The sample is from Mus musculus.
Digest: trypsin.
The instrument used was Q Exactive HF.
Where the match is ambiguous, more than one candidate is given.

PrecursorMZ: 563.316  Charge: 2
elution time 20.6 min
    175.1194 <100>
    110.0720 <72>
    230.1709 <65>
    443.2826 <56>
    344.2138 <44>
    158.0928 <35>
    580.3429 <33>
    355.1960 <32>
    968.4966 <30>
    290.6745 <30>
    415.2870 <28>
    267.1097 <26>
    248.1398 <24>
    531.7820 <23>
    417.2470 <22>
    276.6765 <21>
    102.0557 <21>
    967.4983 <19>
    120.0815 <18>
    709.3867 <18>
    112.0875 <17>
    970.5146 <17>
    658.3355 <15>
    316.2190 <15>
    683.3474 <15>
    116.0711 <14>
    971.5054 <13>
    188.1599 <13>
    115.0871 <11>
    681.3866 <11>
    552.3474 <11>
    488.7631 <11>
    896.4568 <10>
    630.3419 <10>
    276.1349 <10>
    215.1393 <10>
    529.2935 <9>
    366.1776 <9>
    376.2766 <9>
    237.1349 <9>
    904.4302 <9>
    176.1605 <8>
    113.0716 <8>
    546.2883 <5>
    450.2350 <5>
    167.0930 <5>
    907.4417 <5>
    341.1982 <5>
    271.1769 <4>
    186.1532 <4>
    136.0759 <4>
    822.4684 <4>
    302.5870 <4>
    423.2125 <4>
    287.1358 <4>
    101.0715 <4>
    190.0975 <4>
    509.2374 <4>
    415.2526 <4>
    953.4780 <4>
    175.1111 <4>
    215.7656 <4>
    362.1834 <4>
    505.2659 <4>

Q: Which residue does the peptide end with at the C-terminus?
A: Arginine, written R.

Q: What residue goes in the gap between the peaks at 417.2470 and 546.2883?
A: The step is 129.0413; glutamate (E) has residue mass 129.0426 and matches it.

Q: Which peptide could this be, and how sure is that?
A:
  [+229.1629]-NVHELER | 99%

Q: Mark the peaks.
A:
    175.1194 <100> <y1+>
    110.0720 <72> <H immonium>
    230.1709 <65> <whole tag>
    443.2826 <56> <b2+>
    344.2138 <44> <b1+>
    158.0928 <35> <y1-NH3+>
    580.3429 <33> <b3+>
    355.1960 <32> <b4++>
    968.4966 <30> <none>
    290.6745 <30> <none>
    415.2870 <28> <a2+>
    267.1097 <26> <int. HE>
    248.1398 <24> <none>
    531.7820 <23> <none>
    417.2470 <22> <y3+>
    276.6765 <21> <none>
    102.0557 <21> <E immonium>
    967.4983 <19> <none>
    120.0815 <18> <none>
    709.3867 <18> <b4+>
    112.0875 <17> <R-NH3 immonium>
    970.5146 <17> <none>
    658.3355 <15> <none>
    316.2190 <15> <a1+>
    683.3474 <15> <y5+>
    116.0711 <14> <none>
    971.5054 <13> <none>
    188.1599 <13> <none>
    115.0871 <11> <none>
    681.3866 <11> <a4+>
    552.3474 <11> <a3+>
    488.7631 <11> <none>
    896.4568 <10> <none>
    630.3419 <10> <none>
    276.1349 <10> <none>
    215.1393 <10> <none>
    529.2935 <9> <none>
    366.1776 <9> <int. VHE>
    376.2766 <9> <none>
    237.1349 <9> <int. VH>
    904.4302 <9> <none>
    176.1605 <8> <none>
    113.0716 <8> <none>
    546.2883 <5> <y4+>
    450.2350 <5> <none>
    167.0930 <5> <none>
    907.4417 <5> <none>
    341.1982 <5> <none>
    271.1769 <4> <none>
    186.1532 <4> <none>
    136.0759 <4> <none>
    822.4684 <4> <b5+>
    302.5870 <4> <none>
    423.2125 <4> <none>
    287.1358 <4> <y2-NH3+>
    101.0715 <4> <none>
    190.0975 <4> <none>
    509.2374 <4> <int. HELE>
    415.2526 <4> <none>
    953.4780 <4> <none>
    175.1111 <4> <none>
    215.7656 <4> <none>
    362.1834 <4> <none>
    505.2659 <4> <none>